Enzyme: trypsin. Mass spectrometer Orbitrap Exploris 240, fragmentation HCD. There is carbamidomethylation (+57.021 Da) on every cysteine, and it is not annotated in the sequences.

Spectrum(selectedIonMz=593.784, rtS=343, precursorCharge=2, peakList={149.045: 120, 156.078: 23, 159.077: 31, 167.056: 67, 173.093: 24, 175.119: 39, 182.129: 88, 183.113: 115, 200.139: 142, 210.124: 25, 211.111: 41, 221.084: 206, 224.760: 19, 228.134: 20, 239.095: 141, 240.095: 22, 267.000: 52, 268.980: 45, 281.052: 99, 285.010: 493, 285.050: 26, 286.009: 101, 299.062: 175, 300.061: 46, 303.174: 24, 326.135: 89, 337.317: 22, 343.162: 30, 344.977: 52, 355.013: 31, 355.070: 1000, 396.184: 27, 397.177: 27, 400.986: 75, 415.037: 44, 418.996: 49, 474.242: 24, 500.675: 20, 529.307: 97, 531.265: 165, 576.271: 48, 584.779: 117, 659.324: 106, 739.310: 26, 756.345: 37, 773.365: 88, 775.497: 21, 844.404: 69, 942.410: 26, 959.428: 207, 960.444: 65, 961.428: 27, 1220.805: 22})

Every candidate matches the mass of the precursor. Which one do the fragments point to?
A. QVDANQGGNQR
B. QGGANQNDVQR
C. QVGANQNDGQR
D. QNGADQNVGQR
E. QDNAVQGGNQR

A: QVDANQGGNQR. Compare the matched b and y ions: 10 for A, 2 for B, 4 for C, 2 for D and 5 for E.

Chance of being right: 99%
Fragment annotation: 175.119 [y1]; 200.139 [a2]; 210.124 [b2-H2O]; 211.111 [b2-NH3]; 228.134 [b2]; 303.174 [y2]; 326.135 [b3-NH3]; 343.162 [b3]; 396.184 [b4-H2O]; 474.242 [y4]; 531.265 [y5]; 584.779 [prec-H2O^2]; 659.324 [y6]; 756.345 [y7-NH3]; 773.365 [y7]; 844.404 [y8]; 942.410 [y9-NH3]; 959.428 [y9]